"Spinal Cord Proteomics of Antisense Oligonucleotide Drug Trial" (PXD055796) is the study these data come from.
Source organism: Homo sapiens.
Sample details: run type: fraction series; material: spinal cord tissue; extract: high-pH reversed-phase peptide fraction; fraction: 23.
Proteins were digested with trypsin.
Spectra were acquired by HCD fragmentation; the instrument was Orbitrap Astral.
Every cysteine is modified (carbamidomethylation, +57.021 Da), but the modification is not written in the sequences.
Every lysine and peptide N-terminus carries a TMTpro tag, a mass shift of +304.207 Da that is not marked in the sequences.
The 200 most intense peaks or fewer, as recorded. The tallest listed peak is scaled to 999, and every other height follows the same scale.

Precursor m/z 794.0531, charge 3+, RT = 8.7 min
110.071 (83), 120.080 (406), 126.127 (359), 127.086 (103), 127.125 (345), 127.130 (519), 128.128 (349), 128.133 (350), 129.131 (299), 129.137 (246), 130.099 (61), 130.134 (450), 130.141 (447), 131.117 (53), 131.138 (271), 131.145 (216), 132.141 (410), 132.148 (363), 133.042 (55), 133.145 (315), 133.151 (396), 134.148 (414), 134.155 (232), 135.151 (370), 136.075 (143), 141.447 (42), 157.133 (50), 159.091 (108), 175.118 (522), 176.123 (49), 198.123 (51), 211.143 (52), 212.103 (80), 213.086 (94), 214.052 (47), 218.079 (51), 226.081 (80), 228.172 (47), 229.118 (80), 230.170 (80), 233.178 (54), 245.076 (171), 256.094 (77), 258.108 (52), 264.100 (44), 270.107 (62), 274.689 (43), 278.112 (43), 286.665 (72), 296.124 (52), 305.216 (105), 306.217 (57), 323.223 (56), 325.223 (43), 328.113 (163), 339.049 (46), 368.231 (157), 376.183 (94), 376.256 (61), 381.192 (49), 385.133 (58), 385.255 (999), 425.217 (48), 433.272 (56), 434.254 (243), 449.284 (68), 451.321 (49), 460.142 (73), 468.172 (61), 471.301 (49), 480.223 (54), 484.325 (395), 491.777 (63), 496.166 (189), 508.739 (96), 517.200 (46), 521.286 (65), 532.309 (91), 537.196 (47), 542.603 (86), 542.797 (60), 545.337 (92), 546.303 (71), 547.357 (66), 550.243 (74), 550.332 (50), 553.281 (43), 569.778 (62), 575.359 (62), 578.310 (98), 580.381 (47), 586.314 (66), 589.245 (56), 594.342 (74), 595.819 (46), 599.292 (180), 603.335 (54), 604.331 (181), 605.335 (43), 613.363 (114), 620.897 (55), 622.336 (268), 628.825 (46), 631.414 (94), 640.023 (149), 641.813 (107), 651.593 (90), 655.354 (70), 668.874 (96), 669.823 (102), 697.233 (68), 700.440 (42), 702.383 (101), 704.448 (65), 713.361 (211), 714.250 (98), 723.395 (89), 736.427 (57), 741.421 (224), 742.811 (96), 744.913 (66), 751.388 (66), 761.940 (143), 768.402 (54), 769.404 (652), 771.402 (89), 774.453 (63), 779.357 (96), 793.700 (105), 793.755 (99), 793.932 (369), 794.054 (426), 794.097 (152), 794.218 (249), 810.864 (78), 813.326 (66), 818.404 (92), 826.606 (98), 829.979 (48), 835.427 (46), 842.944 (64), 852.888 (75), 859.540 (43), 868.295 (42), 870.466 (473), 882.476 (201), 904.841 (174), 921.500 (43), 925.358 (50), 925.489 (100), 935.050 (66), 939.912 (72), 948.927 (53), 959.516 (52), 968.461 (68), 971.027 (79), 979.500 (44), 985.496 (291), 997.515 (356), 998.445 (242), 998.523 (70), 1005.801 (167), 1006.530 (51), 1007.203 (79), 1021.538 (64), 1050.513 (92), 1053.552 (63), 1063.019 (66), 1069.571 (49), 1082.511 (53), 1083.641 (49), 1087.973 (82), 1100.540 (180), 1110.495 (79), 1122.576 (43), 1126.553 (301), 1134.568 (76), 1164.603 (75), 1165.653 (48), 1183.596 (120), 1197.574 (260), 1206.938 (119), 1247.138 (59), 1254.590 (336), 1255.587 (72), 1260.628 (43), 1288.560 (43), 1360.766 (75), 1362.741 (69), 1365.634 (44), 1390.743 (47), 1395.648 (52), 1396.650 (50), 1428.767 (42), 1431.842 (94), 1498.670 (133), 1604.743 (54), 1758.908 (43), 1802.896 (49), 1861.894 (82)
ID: ESTFLDEGPDDEQEVPLR
Certainty: very high, 99%
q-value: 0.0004 | Protein: Microtubule-associated protein 1A (MAP1A, P78559) | Residues: 1726-1743 | Protein's organism: Homo sapiens | Measured neutral mass: 2379.137 Da
Ions assigned:
- 120.080: imm F
- 126.127: tag reporter
- 127.125: tag reporter
- 127.130: tag reporter
- 128.128: tag reporter
- 128.133: tag reporter
- 129.131: tag reporter
- 129.137: tag reporter
- 130.134: tag reporter
- 130.141: tag reporter
- 131.138: tag reporter
- 131.145: tag reporter
- 132.141: tag reporter
- 132.148: tag reporter
- 133.145: tag reporter
- 133.151: tag reporter
- 134.148: tag reporter
- 134.155: tag reporter
- 135.151: tag reporter
- 175.118: y1+
- 176.123: y1+ 13C
- 211.143: internal PL
- 213.086: internal PD
- 229.118: internal LD
- 245.076: internal DE
- 258.108: internal EQ
- 270.107: internal GPD
- 305.216: cleaved tag
- 328.113: internal PDD
- 368.231: y3-NH3+
- 376.183: internal FLD
- 385.133: internal GPDD
- 385.255: y3+
- 434.254: b1+
- 484.325: y4+
- 521.286: b2+
- 594.342: a3+
- 599.292: y10++
- 604.331: b3-H2O+
- 605.335: b3-H2O+ 13C
- 613.363: y5+
- 622.336: b3+
- 741.421: y6+
- 751.388: b4-H2O+
- 769.404: b4+
- 794.054: p+++
- 870.466: y7+
- 882.476: b5+
- 968.461: y8-NH3+
- 979.500: b6-H2O+
- 985.496: y8+
- 997.515: b6+
- 998.523: b6+ 13C
- 1082.511: y9-H2O+
- 1100.540: y9+
- 1126.553: b7+
- 1183.596: b8+
- 1197.574: y10+
- 1254.590: y11+
- 1255.587: y11+ 13C
- 1365.634: y12-H2O+
- 1395.648: b10+
- 1396.650: b10+ 13C
- 1498.670: y13+